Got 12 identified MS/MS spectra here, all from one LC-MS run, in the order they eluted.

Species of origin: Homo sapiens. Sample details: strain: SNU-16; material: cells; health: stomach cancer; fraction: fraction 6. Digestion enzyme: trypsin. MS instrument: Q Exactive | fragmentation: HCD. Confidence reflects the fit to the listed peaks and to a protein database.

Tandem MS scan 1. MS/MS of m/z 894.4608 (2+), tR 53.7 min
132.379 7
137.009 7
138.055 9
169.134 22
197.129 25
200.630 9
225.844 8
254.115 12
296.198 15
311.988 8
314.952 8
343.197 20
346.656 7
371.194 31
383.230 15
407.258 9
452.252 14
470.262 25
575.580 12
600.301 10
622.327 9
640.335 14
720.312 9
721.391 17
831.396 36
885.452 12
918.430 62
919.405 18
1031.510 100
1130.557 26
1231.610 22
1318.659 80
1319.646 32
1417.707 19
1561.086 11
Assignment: SSPVVSTVLSGSSGSSSTR(+6.02)
Probability: 0.90
Protein's organism: Homo sapiens
What each peak is: 600.301: y6 | 831.396: y9 | 918.430: y10 | 1031.510: y11 | 1130.557: y12 | 1231.610: y13 | 1318.659: y14 | 1417.707: y15 | 371.194: b4 | 470.262: b5 | 254.115: b3-H2O | 452.252: b5-H2O | 640.335: b7-H2O | 343.197: a4 | 885.452: p-H2O++ | 169.134: internal PV-CO | 197.129: internal PV | 296.198: internal PVV | 383.230: internal SPVV

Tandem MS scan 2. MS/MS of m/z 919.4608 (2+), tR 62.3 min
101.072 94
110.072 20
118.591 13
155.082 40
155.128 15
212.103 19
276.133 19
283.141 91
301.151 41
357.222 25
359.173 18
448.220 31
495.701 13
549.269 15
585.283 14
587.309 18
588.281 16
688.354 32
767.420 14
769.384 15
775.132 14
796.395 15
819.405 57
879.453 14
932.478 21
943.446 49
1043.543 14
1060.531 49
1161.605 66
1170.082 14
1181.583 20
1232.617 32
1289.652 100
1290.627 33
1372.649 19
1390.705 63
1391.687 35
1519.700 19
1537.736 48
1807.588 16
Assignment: ATQFTGATGAIMTTETTK(+8.01)
Probability: 0.99
Protein's organism: Homo sapiens
What each peak is: 155.128: y1 | 357.222: y3 | 587.309: y5 | 688.354: y6 | 819.405: y7 | 932.478: y8 | 1060.531: y10 | 1161.605: y11 | 1232.617: y12 | 1289.652: y13 | 1390.705: y14 | 1537.736: y15 | 769.384: y15++ | 301.151: b3 | 448.220: b4 | 549.269: b5 | 155.082: b2-H2O | 283.141: b3-H2O | 588.281: b6-H2O | 276.133: internal QF | 101.072: imm Q

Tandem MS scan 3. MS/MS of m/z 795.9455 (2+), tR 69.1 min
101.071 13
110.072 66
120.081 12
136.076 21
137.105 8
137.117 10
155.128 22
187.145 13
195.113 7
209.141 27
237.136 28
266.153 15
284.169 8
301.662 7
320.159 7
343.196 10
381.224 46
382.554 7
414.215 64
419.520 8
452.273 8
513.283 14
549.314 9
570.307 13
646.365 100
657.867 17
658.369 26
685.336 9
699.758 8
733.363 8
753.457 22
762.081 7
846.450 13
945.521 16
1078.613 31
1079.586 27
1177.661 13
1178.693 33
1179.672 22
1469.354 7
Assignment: YLHVGYIVPPAPEK(+8.01)
Probability: 0.99
Protein's organism: Homo sapiens
What each peak is: 155.128: y1 | 284.169: y2 | 381.224: y3 | 549.314: y5 | 646.365: y6 | 1078.613: y10 | 1177.661: y11 | 657.867: y12++ | 414.215: b3 | 513.283: b4 | 570.307: b5 | 733.363: b6 | 846.450: b7 | 945.521: b8 | 137.117: y1-H2O | 195.113: internal PP | 209.141: internal HV-CO | 237.136: internal HV | 266.153: internal PPA | 320.159: internal VGY | 110.072: imm H | 136.076: imm Y | 658.369: y12++ iso1

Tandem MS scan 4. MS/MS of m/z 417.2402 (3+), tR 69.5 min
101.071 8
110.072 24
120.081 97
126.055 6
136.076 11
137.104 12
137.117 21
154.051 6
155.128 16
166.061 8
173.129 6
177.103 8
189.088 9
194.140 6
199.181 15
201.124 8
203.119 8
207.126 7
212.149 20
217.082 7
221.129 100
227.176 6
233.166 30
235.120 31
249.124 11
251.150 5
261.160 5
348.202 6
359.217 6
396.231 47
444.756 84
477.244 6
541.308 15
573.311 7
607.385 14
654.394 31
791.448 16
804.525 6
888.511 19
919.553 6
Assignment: TFIPHLESLGK(+8.01)
Probability: 0.99
Protein's organism: Homo sapiens
What each peak is: 155.128: y1 | 212.149: y2 | 541.308: y5 | 654.394: y6 | 791.448: y7 | 396.231: y7++ | 888.511: y8 | 444.756: y8++ | 249.124: b2 | 137.117: y1-H2O | 194.140: y2-H2O | 221.129: a2 | 173.129: internal SL-CO | 189.088: internal ES-CO | 201.124: internal SL | 207.126: internal PH-CO | 217.082: internal ES | 233.166: internal FI-CO | 235.120: internal PH | 251.150: internal HL | 261.160: internal FI | 348.202: internal IPH | 477.244: internal PHLE | 110.072: imm H | 120.081: imm F

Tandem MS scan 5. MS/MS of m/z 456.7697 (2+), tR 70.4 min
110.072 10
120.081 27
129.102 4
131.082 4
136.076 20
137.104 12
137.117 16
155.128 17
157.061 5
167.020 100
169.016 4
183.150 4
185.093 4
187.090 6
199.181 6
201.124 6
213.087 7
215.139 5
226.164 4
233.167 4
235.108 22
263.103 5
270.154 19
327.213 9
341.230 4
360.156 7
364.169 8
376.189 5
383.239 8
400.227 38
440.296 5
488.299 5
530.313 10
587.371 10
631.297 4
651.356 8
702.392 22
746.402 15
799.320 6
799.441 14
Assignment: LPDFLTAK(+8.01)
Probability: 0.99
Protein's organism: Homo sapiens
What each peak is: 155.128: y1 | 226.164: y2 | 327.213: y3 | 440.296: y4 | 587.371: y5 | 702.392: y6 | 799.441: y7 | 400.227: y7++ | 137.117: y1-H2O | 183.150: a2 | 360.156: internal PDF | 376.189: internal DFL | 120.081: imm F

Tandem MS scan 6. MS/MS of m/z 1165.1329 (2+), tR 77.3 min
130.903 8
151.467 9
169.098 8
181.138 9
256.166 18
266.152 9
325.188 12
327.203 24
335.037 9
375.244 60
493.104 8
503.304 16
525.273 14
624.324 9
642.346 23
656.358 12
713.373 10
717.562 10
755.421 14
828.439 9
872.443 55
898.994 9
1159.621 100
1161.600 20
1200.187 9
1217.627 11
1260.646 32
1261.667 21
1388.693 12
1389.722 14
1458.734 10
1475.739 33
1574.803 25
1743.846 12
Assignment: LAAAISEVVSQTPASTTQAGAPPR(+6.02)
Probability: 0.90
Protein's organism: Homo sapiens
What each peak is: 181.138: y1 | 375.244: y3 | 503.304: y5 | 1159.621: y12 | 1260.646: y13 | 1475.739: y15 | 1574.803: y16 | 256.166: b3 | 327.203: b4 | 656.358: b7 | 755.421: b8 | 1458.734: y15-NH3 | 828.439: y17-H2O++ | 169.098: internal PA

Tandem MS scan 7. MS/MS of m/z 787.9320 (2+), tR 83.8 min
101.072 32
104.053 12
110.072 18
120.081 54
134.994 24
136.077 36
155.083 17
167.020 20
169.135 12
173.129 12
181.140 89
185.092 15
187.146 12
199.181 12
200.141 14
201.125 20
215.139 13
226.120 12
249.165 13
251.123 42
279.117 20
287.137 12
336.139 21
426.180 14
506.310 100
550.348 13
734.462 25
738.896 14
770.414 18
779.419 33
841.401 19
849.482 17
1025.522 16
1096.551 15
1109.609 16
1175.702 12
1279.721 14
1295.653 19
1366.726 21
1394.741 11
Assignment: MFGIDR(+6.02)DAIAQAVR(+6.02)
Probability: 0.99
Protein's organism: Homo sapiens
What each peak is: 181.140: y1 | 550.348: y5 | 734.462: y7 | 849.482: y8 | 506.310: y9++ | 279.117: b2 | 336.139: b3 | 841.401: b7 | 1025.522: b9 | 1096.551: b10 | 1295.653: b12 | 1109.609: y10-NH3 | 1279.721: y12-NH3 | 251.123: a2 | 779.419: p-NH3++ | 101.072: imm Q | 104.053: imm M | 120.081: imm F

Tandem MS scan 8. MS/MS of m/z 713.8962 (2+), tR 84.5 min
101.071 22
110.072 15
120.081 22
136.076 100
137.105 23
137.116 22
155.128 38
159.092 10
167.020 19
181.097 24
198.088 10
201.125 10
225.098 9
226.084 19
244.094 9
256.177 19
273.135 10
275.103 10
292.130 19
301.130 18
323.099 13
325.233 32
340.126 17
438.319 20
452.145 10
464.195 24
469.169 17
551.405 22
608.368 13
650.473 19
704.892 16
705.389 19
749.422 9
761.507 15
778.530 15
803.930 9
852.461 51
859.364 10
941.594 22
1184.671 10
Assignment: QNNEYQVLLGIK(+8.01)
Probability: 0.99
Protein's organism: Homo sapiens
What each peak is: 155.128: y1 | 325.233: y3 | 438.319: y4 | 551.405: y5 | 650.473: y6 | 778.530: y7 | 941.594: y8 | 1184.671: y10 | 137.116: y1-H2O | 761.507: y7-NH3 | 225.098: b2-H2O | 226.084: b2-NH3 | 340.126: b3-NH3 | 469.169: b4-NH3 | 859.364: b7-NH3 | 101.071: a1 | 704.892: p-H2O++ | 705.389: p-NH3++ | 244.094: internal NE | 292.130: internal YQ | 136.076: imm Y

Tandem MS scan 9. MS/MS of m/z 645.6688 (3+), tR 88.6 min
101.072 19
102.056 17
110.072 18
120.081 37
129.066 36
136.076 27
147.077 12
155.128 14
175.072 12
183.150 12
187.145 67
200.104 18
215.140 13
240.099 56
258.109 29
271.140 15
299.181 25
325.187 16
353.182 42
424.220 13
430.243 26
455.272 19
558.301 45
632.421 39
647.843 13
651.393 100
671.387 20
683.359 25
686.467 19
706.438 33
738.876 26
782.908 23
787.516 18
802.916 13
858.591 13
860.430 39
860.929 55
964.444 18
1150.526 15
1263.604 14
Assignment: EQLAQAMFDHIPVGVGSK(+8.01)
Probability: 0.90
Protein's organism: Homo sapiens
What each peak is: 155.128: y1 | 299.181: y3 | 455.272: y5 | 651.393: y7 | 647.843: y12++ | 683.359: y13++ | 782.908: y15++ | 258.109: b2 | 738.876: y14-NH3++ | 240.099: b2-H2O | 353.182: b3-H2O | 424.220: b4-H2O | 102.056: a1 | 200.104: internal AQ | 271.140: internal AQA | 101.072: imm Q | 110.072: imm H | 120.081: imm F

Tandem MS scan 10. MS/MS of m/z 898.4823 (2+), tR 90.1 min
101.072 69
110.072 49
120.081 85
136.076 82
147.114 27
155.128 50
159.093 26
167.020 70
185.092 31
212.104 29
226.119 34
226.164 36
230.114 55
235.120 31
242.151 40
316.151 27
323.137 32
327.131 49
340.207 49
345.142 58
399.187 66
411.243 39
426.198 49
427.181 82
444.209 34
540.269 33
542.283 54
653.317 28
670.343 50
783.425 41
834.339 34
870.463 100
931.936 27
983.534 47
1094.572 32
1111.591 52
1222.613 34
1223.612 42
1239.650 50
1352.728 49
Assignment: QTDVLQQLSIQMANAK(+8.01)
Probability: 0.99
Protein's organism: Homo sapiens
What each peak is: 155.128: y1 | 226.164: y2 | 340.207: y3 | 411.243: y4 | 542.283: y5 | 670.343: y6 | 783.425: y7 | 870.463: y8 | 983.534: y9 | 1111.591: y10 | 1239.650: y11 | 1352.728: y12 | 230.114: b2 | 345.142: b3 | 444.209: b4 | 653.317: y6-NH3 | 1094.572: y10-NH3 | 1222.613: y11-NH3 | 212.104: b2-H2O | 327.131: b3-H2O | 426.198: b4-H2O | 427.181: b4-NH3 | 540.269: b5-NH3 | 101.072: a1 | 242.151: internal LQ | 316.151: internal TDV | 1223.612: y11-NH3 iso1

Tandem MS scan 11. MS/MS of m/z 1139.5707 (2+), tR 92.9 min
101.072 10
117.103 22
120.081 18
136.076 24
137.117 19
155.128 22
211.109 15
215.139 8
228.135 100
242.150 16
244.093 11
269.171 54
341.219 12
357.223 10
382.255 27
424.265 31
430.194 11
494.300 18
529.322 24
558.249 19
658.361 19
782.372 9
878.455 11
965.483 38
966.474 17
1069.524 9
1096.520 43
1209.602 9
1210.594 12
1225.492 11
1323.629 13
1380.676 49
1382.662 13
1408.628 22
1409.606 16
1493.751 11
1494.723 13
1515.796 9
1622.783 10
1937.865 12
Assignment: VQLGGSDQLGNIMSGYEFINK(+8.01)
Probability: 0.99
Protein's organism: Homo sapiens
What each peak is: 155.128: y1 | 269.171: y2 | 382.255: y3 | 529.322: y4 | 658.361: y5 | 878.455: y7 | 965.483: y8 | 1096.520: y9 | 1209.602: y10 | 1323.629: y11 | 1380.676: y12 | 1493.751: y13 | 228.135: b2 | 341.219: b3 | 1069.524: b11 | 137.117: y1-H2O | 211.109: b2-NH3 | 1382.662: b14-H2O | 242.150: internal QL | 244.093: internal DQ | 101.072: imm Q | 120.081: imm F | 136.076: imm Y

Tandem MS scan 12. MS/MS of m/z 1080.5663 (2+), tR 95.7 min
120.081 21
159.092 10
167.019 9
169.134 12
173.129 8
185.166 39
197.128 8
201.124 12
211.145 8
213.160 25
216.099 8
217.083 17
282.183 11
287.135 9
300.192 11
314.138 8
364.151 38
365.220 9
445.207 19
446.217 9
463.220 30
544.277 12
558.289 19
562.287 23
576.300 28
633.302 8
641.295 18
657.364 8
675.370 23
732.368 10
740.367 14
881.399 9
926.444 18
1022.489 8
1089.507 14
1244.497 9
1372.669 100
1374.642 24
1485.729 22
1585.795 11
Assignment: VISEFVIPSVYWVEDQNK(+8.01)
Probability: 0.99
Protein's organism: Homo sapiens
What each peak is: 641.295: y5 | 740.367: y6 | 926.444: y7 | 1089.507: y8 | 1372.669: y11 | 1485.729: y12 | 213.160: b2 | 300.192: b3 | 576.300: b5 | 675.370: b6 | 282.183: b3-H2O | 558.289: b5-H2O | 657.364: b6-H2O | 185.166: a2 | 173.129: internal IS-CO | 201.124: internal IS | 211.145: internal IP | 217.083: internal SE | 364.151: internal SEF | 463.220: internal SEFV | 633.302: internal PSVYW | 732.368: internal PSVYWV | 120.081: imm F | 159.092: imm W